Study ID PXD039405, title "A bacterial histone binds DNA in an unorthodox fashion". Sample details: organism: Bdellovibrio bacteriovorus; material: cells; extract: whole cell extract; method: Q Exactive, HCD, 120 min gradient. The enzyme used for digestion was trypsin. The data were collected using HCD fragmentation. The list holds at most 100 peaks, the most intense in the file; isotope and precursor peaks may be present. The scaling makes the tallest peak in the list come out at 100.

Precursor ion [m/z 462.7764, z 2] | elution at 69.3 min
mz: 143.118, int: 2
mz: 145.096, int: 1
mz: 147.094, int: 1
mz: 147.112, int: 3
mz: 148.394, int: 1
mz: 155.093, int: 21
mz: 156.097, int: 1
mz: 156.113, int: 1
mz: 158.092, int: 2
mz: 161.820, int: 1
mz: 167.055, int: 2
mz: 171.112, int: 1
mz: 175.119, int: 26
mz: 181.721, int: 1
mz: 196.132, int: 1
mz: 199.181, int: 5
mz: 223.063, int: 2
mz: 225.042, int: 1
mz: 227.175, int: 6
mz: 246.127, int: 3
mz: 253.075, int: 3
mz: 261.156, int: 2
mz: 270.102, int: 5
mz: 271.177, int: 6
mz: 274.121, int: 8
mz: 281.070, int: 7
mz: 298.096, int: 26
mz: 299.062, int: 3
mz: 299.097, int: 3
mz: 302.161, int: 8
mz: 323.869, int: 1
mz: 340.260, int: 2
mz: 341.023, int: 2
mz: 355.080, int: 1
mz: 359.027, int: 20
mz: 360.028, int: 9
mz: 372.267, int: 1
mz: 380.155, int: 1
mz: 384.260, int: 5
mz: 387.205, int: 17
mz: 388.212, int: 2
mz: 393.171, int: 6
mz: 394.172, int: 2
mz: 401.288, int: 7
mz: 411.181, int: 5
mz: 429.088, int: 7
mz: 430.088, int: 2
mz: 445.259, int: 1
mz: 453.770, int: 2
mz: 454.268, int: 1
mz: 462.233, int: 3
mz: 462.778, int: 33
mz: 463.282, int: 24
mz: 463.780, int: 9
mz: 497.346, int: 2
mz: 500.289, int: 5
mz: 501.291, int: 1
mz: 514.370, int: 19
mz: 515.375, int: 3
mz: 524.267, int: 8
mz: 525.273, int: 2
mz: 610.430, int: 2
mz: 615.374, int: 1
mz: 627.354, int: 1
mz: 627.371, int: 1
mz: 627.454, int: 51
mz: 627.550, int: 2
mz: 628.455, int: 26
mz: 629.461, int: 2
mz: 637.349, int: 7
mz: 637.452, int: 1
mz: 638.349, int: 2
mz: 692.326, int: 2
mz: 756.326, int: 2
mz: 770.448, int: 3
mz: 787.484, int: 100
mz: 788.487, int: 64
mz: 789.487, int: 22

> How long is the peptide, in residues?
7 residues.

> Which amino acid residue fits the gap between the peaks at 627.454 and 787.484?
Gap 160.030: cysteine (C) with carbamidomethylation, residue mass 160.031.

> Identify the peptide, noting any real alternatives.
HC(cam)LLLIR
Estimated confidence: 99%

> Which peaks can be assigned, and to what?
y6 at 787.48; y6 iso1 at 788.49; y5 at 627.45; p^2 at 462.78; y1 at 175.12; b2 at 298.10; y5 iso1 at 628.46; p^2 iso1 at 463.28; y6 iso2 at 789.49; y4 at 514.37; C(cam)LL internal at 387.21; p^2 iso2 at 463.78; C(cam)L internal at 274.12; b4 at 524.27; b5 at 637.35; y3 at 401.29; LL internal at 227.18; y2-17 at 271.18; b3-18 at 393.17; a2 at 270.10; LL-28 internal at 199.18; y3-17 at 384.26; b3 at 411.18; C(cam)LLL internal at 500.29; b2 iso1 at 299.10; C(cam)L-28 internal at 246.13; y4 iso1 at 515.38; y5 iso2 at 629.46; C(cam)LL internal iso1 at 388.21; p-18^2 at 453.77; b5 iso1 at 638.35; b4 iso1 at 525.27; y1-17 at 158.09; b3-18 iso1 at 394.17; LLL internal at 340.26; y4-17 at 497.35; y5-17 at 610.43; C(cam)LLL internal iso1 at 501.29; p-18^2 iso1 at 454.27

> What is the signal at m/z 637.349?
What appears at m/z 637.349 is b5, namely the first 5 residues (HCLLL), charge 1+.